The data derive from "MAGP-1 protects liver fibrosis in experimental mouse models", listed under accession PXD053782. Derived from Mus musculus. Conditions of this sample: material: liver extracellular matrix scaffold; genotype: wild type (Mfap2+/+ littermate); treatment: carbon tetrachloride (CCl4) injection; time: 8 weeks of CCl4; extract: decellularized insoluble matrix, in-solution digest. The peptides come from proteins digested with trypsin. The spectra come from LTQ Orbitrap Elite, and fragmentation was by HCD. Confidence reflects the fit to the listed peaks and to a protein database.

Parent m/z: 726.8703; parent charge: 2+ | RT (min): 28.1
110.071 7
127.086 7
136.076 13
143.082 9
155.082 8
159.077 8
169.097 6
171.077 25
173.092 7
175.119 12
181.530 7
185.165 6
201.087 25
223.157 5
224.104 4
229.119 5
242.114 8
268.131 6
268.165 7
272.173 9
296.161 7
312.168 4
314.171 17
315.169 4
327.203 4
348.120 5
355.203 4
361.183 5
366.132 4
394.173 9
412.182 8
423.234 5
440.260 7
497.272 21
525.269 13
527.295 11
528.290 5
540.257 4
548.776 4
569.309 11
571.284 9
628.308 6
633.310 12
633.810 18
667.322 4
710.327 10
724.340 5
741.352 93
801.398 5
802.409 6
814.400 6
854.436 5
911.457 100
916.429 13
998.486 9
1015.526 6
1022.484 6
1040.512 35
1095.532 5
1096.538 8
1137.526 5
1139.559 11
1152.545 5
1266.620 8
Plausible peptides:
1. EALVEPASESPRPA (99%)
Modified residues: none | Chemical formula: C62H101N17O23 | Error: +0.3 ppm | Share of listed intensity explained: 37% | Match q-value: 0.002 | Protein's organism: Mus musculus | Neutral mass: 1451.726 Da | Order not shown by the fragments: E1-A2, A7-E9, P11-R12, P13-A14
Peak identities:
169.10,y_2-H2O
173.09,a_2
201.09,b_2
296.16,b_3-H2O
314.17,b_3
423.23,y_4-NH3
440.26,y_4
527.30,y_5
633.81,b_12²⁺
814.40,y_8
911.46,y_9
1022.48,y_10-H2O
1040.51,y_10
1139.56,y_11
1266.62,b_12